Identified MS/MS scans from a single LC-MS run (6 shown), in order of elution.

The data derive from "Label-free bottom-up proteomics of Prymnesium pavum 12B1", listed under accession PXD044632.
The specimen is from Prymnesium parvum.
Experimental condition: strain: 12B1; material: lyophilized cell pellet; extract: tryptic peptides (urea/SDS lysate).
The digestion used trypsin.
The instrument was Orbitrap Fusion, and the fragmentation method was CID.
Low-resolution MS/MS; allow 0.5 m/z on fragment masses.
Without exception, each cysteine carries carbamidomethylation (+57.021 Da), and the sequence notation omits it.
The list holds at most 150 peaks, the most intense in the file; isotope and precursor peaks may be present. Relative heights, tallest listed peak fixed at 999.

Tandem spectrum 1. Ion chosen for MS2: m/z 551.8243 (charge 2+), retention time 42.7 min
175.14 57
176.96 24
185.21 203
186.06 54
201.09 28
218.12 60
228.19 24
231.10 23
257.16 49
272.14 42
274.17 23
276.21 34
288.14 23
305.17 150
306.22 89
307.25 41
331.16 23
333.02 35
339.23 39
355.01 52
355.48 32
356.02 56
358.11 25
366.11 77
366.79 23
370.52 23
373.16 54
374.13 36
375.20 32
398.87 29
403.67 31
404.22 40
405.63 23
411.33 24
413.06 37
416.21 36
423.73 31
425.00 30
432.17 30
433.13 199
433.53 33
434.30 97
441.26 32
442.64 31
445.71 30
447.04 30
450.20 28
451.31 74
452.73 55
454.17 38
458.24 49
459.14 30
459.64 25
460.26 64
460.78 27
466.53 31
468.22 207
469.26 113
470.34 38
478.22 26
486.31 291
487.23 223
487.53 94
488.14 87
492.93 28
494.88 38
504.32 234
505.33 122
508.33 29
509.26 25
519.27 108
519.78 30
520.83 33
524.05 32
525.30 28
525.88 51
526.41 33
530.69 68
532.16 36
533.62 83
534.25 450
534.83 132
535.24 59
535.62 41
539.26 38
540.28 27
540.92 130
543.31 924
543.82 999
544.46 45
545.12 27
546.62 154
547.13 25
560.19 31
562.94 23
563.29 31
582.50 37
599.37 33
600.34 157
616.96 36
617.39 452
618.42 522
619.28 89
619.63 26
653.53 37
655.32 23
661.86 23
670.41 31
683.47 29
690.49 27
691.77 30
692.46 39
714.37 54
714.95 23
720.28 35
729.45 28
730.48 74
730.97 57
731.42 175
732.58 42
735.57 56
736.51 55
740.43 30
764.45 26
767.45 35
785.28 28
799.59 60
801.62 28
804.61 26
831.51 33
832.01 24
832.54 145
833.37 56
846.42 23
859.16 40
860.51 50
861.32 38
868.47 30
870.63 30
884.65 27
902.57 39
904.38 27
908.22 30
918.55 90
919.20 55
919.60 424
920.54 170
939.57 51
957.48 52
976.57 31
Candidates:
* IASTIIAQSAK	0.99
Backbone bonds with an ion: 8 of 10
Organism: Prymnesium parvum
Order not fixed by the main ion series: I1-A2, A10-K11
Explained peaks:
mz,ion
185.21,b2
218.12,y2
272.14,b3
305.17,y3
373.16,b4
433.13,y4
468.22,b5-H2O
486.31,b5
504.32,y5
543.31,prec-H2O 2+
600.34,y6-NH3
617.39,y6
670.41,b7
730.48,y7
831.51,y8
868.47,b9-NH3
918.55,y9
939.57,b10-NH3

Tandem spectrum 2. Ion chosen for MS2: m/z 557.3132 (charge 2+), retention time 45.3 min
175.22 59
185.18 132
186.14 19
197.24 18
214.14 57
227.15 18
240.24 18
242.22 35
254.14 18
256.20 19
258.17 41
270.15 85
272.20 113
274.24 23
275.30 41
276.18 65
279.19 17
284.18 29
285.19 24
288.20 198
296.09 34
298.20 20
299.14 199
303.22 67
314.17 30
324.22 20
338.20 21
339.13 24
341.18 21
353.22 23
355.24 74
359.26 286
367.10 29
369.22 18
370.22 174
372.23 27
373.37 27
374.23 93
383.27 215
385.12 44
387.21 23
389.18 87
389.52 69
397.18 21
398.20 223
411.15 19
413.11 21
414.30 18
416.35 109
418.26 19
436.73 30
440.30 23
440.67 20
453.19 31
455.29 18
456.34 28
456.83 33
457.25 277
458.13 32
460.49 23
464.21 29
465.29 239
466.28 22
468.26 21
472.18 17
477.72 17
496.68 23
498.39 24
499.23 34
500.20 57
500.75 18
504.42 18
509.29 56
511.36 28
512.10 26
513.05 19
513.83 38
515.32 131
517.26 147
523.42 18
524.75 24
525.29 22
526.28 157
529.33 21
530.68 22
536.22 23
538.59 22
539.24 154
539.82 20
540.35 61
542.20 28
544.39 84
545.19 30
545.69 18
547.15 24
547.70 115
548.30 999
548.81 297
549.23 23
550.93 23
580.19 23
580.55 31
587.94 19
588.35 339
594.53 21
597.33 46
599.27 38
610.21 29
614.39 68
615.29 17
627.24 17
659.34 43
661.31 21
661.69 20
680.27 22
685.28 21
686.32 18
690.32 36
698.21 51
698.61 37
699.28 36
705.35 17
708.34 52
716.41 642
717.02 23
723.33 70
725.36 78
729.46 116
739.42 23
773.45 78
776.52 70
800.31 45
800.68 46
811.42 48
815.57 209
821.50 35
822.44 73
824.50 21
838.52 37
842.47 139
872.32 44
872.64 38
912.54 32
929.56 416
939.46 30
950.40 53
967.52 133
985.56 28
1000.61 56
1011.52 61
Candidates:
* LANVQAQLEK	0.99
Backbone bonds with an ion: 9 of 9
Organism: Prymnesium parvum
Order not fixed by the main ion series: none
Explained peaks:
mz,ion
185.18,b2
258.17,y2-H2O
276.18,y2
299.14,b3
370.22,a4
372.23,y3-NH3
389.18,y3
398.20,b4
465.29,y8 2+
509.29,b5-NH3
517.26,y4
526.28,b5
548.30,prec-H2O 2+
588.35,y5
597.33,b6
708.34,b7-NH3
716.41,y6
725.36,b7
815.57,y7
821.50,b8-NH3
838.52,b8
929.56,y8
967.52,b9
1000.61,y9

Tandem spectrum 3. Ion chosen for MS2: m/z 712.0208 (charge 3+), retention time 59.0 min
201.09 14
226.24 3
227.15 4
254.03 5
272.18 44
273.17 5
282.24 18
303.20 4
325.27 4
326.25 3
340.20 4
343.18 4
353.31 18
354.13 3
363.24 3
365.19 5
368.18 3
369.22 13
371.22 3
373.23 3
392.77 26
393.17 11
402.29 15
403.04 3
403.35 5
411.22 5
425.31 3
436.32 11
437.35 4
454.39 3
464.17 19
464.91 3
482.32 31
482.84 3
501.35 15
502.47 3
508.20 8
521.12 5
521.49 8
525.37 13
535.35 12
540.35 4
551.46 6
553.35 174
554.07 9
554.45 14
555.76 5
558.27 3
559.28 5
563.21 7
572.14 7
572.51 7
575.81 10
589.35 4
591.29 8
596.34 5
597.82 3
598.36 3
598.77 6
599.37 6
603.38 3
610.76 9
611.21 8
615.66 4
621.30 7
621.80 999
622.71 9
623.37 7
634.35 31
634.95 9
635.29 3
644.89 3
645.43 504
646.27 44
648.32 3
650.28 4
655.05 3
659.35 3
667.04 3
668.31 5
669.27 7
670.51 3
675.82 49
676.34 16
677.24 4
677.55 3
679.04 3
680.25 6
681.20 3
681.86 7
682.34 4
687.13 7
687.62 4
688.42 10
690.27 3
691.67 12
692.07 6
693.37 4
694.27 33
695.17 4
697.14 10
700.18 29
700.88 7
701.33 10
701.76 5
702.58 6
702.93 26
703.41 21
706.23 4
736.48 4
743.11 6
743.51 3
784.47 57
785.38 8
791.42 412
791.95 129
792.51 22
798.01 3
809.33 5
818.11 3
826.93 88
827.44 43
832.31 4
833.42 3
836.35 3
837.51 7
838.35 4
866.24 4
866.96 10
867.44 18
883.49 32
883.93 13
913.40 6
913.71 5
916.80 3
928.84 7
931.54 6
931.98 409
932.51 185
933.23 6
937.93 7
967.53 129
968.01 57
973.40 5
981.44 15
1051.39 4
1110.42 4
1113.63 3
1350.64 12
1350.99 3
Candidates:
* AEAPLAPGCPEKEPDAVVAGR	0.90
Backbone bonds with an ion: 7 of 20
Organism: Prymnesium parvum
Order not fixed by the main ion series: A1-E2, P7-C9, P10-E13, P14-R21
Explained peaks:
mz,ion
272.18,b3
392.77,y8 2+
482.32,b5
553.35,b6
621.80,y18 3+
634.35,y12 2+
645.43,y19 3+
675.82,b13 2+
784.47,y8
785.38,y8 13C
791.42,y15 2+
826.93,y16 2+
883.49,y17 2+
931.98,y18 2+
967.53,y19 2+

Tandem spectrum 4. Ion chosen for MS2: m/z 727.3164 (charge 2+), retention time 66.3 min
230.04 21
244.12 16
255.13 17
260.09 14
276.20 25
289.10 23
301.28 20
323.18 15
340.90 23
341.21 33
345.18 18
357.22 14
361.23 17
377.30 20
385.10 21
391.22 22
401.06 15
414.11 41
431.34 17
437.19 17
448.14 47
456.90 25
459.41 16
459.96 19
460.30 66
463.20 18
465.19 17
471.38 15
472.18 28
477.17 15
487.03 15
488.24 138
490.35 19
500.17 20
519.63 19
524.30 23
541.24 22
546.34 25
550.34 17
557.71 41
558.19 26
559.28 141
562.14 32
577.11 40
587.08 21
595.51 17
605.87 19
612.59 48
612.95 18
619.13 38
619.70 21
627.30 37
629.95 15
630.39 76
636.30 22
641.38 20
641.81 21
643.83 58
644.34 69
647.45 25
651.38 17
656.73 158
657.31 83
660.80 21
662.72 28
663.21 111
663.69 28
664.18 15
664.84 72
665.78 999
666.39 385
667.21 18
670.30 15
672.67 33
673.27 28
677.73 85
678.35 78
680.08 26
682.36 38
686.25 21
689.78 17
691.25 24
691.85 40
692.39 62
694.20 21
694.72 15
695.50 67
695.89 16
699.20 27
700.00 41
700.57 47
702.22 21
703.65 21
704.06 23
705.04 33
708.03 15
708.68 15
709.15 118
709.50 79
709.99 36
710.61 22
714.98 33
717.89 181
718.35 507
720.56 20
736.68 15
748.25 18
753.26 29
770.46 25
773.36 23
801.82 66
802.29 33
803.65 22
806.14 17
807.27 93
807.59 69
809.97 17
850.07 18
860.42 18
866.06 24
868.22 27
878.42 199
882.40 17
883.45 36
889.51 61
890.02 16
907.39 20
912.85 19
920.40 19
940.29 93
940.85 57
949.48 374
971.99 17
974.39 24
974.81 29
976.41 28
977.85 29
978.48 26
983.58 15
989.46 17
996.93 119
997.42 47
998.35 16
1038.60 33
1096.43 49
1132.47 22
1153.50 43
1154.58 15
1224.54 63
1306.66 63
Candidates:
* QTAGFAADDESWR	0.99
Backbone bonds with an ion: 9 of 12
Organism: Prymnesium parvum
Order not fixed by the main ion series: D9-E10, S11-R13
Explained peaks:
mz,ion
230.04,b2
301.28,b3
341.21,b4-NH3
448.14,y3
488.24,b5-NH3
559.28,b6-NH3 or y4-H2O
630.39,b7-NH3
647.45,b7
663.21,y12 2+
692.39,y5
718.35,prec-H2O 2+
807.27,y6
878.42,y7
949.48,y8
1096.43,y9
1153.50,y10
1154.58,y10 13C
1224.54,y11

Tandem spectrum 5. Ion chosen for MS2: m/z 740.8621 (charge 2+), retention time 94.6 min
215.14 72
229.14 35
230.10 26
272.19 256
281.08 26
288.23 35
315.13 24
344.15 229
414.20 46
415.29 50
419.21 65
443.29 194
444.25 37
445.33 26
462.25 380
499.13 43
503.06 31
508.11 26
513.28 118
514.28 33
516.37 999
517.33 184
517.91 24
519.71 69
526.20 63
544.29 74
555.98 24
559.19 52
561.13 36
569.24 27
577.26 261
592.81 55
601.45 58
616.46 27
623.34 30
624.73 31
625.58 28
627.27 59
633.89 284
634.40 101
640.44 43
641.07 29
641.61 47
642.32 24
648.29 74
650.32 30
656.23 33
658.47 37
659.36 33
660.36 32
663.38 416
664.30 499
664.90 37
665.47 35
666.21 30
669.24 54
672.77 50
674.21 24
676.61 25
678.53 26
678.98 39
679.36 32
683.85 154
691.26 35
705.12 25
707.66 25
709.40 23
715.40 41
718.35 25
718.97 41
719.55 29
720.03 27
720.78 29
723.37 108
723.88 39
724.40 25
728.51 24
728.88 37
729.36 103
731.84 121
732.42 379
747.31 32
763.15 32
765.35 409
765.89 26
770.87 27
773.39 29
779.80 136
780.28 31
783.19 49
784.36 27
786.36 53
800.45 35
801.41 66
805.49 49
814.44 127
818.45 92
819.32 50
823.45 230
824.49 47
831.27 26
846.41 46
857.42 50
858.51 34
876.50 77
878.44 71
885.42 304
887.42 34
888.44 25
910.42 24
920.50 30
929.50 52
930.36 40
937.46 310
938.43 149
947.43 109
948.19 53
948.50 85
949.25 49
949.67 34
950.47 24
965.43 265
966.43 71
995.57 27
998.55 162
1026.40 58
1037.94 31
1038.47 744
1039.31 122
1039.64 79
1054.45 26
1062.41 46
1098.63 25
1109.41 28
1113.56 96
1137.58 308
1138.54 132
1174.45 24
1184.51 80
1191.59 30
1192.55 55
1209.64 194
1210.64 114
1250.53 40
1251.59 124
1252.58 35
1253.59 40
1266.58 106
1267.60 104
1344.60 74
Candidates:
* TLEVTNCFPFPR	0.99
Backbone bonds with an ion: 9 of 11
Organism: Prymnesium parvum
Order not fixed by the main ion series: T1-L2, P11-R12
Explained peaks:
mz,ion
215.14,b2
272.19,y2
344.15,b3
415.29,a4
419.21,y3
443.29,b4
444.25,b4 13C
516.37,y4
517.33,y4 13C
544.29,b5
633.89,y10 2+
640.44,b6-H2O
663.38,y5
731.84,prec-H2O 2+
800.45,b7-H2O
801.41,b7-NH3
818.45,b7
819.32,b7 13C
823.45,y6
824.49,y6 13C
937.46,y7
938.43,y7 13C
947.43,b8-H2O
965.43,b8
966.43,b8 13C
1038.47,y8
1039.31,y8 13C
1137.58,y9
1138.54,y9 13C
1191.59,b10-H2O
1192.55,b10-NH3
1209.64,b10
1210.64,b10 13C
1266.58,y10
1267.60,y10 13C

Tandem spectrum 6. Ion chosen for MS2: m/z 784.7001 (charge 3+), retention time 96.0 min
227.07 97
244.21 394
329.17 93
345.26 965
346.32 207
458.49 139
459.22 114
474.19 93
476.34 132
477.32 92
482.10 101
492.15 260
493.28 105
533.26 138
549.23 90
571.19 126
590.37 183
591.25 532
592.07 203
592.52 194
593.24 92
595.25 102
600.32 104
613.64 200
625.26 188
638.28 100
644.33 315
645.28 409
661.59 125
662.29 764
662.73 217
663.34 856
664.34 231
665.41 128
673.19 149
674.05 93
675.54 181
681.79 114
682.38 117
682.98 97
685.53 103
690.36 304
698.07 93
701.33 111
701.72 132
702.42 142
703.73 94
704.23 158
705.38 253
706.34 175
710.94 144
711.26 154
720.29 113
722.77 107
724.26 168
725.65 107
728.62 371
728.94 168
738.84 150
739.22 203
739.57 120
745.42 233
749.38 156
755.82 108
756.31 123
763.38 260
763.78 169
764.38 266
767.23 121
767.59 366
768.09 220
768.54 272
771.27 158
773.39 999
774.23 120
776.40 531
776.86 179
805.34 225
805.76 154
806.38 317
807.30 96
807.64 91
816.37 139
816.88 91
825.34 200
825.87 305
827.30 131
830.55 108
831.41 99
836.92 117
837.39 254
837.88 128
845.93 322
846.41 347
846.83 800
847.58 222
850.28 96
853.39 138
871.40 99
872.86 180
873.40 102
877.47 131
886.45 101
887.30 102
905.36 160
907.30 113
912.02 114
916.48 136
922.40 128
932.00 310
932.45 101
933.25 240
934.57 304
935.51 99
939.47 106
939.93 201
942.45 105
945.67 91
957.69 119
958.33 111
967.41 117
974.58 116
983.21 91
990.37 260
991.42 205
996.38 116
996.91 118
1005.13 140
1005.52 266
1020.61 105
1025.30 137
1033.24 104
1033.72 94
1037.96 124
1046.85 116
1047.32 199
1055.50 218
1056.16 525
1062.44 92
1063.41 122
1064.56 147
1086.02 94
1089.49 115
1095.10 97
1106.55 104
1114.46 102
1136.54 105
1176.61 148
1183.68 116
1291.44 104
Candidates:
* GFTDAGITNLDANEQTLDMTPK	0.99
Backbone bonds with an ion: 12 of 21
Organism: Prymnesium parvum
Order not fixed by the main ion series: G1-A5, D11-N13, E14-Q15, T16-L17, P21-K22
Explained peaks:
mz,ion
244.21,y2
345.26,y3
459.22,y4-NH3
474.19,b5-H2O
476.34,y4
492.15,b5
493.28,b5 13C
549.23,b6
591.25,y5
592.07,y5 13C
644.33,b7-H2O
662.29,b7
681.79,y12 2+
763.38,b8
805.34,y7
845.93,y15 2+
877.47,b9
916.48,y8-NH3
1062.44,y9
1176.61,y10 or b12